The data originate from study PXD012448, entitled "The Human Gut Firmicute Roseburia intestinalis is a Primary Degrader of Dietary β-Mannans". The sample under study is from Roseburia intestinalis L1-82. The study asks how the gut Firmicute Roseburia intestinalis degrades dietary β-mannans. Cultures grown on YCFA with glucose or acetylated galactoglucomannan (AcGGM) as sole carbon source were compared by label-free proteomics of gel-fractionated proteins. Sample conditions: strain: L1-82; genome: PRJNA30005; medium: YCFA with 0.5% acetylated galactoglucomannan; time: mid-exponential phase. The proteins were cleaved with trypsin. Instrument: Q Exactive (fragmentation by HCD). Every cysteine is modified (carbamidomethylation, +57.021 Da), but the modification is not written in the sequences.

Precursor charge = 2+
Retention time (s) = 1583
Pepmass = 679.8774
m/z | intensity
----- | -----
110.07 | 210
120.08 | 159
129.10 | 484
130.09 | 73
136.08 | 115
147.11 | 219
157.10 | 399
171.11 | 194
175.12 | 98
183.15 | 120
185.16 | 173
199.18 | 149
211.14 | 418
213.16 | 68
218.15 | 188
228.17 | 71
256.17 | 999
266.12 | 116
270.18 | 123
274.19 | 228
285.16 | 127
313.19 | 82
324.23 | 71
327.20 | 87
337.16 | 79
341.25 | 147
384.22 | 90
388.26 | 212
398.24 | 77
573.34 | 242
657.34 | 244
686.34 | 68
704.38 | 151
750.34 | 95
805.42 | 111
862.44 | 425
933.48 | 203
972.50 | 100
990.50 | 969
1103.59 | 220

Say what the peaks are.
y1 = 147.11, y2 = 218.15, y4 = 388.26, y6 = 573.34, y7 = 704.38, y8 = 805.42, y9 = 862.44, y10 = 933.48, y11 = 990.50, y12 = 1103.59, b2 = 157.10, b3 = 256.17, y1-NH3 = 130.09, y11-H2O = 972.50, a2 = 129.10, a3 = 228.17, internal IG = 171.11, internal VI-CO = 185.16, internal VI = 213.16, internal GVI = 270.18, internal GVIG = 327.20

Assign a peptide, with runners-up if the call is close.
VGVIGAGTMGQGIAK (firm, 99%)

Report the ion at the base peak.
Peak at m/z 256.17, assigned b3: the first 3 residues (VGV), charge 1+.

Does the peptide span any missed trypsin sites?
Zero missed sites.